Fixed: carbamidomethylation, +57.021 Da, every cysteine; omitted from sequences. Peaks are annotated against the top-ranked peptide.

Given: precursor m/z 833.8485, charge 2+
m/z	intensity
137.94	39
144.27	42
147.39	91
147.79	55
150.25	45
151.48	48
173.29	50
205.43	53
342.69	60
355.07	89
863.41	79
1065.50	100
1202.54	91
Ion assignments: y9 = 1065.50 | y10 = 1202.54 | y7 = 863.41
Best candidate: (+42.01)-M(+15.99)QM(+15.99)HAMNQFGNQR
Match confidence: highly likely, 90%
Modified residues: acetylation on the N-terminus, oxidation on M1 and oxidation on M3
Monoisotopic mass: 1665.6810 Da
Bond coverage: 3 of 12
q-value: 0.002
From protein: Hrp65 protein-like (LOC113497793, A0A7E5VYF5)
Residues the ladder does not order: M1-M3, A5-M6, N7-R13

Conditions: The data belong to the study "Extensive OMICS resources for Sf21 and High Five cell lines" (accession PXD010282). Species in the dataset: Spodoptera frugiperda and Trichoplusia ni. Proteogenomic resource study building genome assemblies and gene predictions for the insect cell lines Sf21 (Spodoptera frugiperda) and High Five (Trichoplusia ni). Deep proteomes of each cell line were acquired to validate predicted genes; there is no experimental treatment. Recorded for this sample: strain: High Five; material: cells; extract: tryptic peptides, high pH reversed-phase prefractionated; method: MaxQuant Andromeda peak list, HCD FTMS. The proteins underwent trypsin digestion. The software merged each recognised isotope cluster into one peak at charge 1.